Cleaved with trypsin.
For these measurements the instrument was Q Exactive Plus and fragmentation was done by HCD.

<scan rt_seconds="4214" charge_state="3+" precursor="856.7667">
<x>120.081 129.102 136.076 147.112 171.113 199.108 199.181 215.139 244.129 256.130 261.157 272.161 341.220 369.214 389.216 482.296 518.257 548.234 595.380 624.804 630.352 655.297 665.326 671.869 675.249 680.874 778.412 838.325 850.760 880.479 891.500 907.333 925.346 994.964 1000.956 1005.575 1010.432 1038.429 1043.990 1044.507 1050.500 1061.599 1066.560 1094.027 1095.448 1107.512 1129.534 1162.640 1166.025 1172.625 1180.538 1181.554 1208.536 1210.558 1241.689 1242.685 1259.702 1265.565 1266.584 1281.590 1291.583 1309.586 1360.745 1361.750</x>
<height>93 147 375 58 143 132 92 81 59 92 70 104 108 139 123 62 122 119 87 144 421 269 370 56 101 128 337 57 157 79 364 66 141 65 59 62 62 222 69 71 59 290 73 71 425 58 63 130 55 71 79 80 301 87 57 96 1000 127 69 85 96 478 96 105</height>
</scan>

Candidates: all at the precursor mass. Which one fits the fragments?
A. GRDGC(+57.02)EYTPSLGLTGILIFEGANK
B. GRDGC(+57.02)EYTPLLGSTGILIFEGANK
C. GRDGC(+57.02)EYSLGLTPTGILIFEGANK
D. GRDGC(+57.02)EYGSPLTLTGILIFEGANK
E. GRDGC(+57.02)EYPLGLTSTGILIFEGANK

Selected: C, GRDGC(+57.02)EYSLGLTPTGILIFEGANK. The counts of b and y ions that match are 11 for A, 11 for B, 22 for C, 11 for D and 11 for E.

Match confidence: high
Peak annotations: 147.112 y1; 261.157 y2; 389.216 y4; 518.257 y5; 665.326 y6; 778.412 y7; 891.500 y8; 1061.599 y10; 1162.640 y11; 1259.702 y12; 630.352 y12++; 1360.745 y13; 680.874 y13++; 675.249 b6; 838.325 b7; 925.346 b8; 1038.429 b9; 1095.448 b10; 548.234 b10++; 1208.536 b11; 1309.586 b12; 655.297 b12++; 129.102 y1-H2O; 244.129 y2-NH3; 1241.689 y12-H2O; 1242.685 y12-NH3; 671.869 y13-H2O++; 907.333 b8-H2O; 1291.583 b12-H2O; 1010.432 a9; 1180.538 a11; 1281.590 a12; 850.760 precursor-H2O+++; 171.113 int. LG; 199.108 int. TP; 215.139 int. LT; 256.130 int. PTG; 272.161 int. GLT; 369.214 int. GLTP; 482.296 int. PTGIL; 595.380 int. PTGILI; 120.081 imm(F); 136.076 imm(Y); 1361.750 y13 isotope